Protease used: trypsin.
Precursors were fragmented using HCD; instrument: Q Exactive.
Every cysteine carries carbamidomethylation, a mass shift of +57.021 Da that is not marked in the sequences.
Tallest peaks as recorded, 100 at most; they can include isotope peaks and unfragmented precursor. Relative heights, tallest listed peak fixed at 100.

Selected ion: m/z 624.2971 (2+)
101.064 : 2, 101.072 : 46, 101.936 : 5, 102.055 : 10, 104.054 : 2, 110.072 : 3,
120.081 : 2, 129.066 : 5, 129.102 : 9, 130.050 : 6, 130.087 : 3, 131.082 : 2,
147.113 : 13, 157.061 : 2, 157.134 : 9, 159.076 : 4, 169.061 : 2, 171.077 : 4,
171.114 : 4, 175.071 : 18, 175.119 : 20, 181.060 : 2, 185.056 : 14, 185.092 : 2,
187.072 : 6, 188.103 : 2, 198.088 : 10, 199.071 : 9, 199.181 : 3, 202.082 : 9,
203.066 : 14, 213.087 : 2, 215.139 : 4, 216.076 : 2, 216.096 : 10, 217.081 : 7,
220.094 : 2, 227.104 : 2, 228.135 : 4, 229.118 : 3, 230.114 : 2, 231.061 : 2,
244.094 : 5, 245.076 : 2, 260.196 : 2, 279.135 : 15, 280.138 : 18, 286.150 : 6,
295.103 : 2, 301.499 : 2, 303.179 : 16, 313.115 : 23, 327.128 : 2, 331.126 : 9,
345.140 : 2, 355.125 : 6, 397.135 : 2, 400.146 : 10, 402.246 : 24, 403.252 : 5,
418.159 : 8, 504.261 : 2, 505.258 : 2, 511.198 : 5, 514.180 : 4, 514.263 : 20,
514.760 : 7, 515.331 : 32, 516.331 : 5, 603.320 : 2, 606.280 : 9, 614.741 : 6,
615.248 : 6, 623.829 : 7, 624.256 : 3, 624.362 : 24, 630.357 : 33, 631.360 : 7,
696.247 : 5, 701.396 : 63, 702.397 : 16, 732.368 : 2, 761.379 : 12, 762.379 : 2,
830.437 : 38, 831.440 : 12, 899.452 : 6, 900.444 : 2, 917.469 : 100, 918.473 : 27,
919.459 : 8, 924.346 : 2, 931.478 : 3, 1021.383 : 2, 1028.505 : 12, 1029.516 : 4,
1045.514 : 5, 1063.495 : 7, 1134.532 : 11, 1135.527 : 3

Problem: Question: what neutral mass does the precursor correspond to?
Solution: The expression (m/z − 1.00728) × 2 evaluates to 1246.580 Da.

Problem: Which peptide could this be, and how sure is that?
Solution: DSQSEADIVQR, 0.99

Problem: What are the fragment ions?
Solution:
  101.072 immonium Q
  102.055 immonium E
  159.076 internal AD-CO
  175.071 a2
  175.119 y1
  185.056 b2-H2O
  187.072 internal AD
  199.071 internal SE-H2O
  203.066 b2
  217.081 internal SE
  228.135 internal VQ
  229.118 internal DI
  286.150 y2-NH3
  303.179 y2
  313.115 b3-H2O
  327.128 internal QSE-H2O
  331.126 b3
  345.140 internal QSE
  400.146 b4-H2O
  402.246 y3
  403.252 y3 13C
  418.159 b4
  514.263 y9-H2O^2
  514.760 y9-H2O^2 13C
  515.331 y4
  516.331 y4 13C
  630.357 y5
  631.360 y5 13C
  701.396 y6
  702.397 y6 13C
  830.437 y7
  831.440 y7 13C
  899.452 y8-H2O
  900.444 y8-NH3
  917.469 y8
  918.473 y8 13C
  1028.505 y9-NH3
  1029.516 y9-NH3 13C

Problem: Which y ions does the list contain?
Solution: y1, y2, y3, y4, y5, y6, y7 and y8.

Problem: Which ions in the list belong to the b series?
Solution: b2, b3 and b4.

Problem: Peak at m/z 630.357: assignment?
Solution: m/z 630.357 represents y5, namely the last 5 residues (DIVQR), charge 1+.

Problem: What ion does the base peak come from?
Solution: The annotation at m/z 917.469 is y8, which stands for the last 8 residues (SEADIVQR), charge 1+.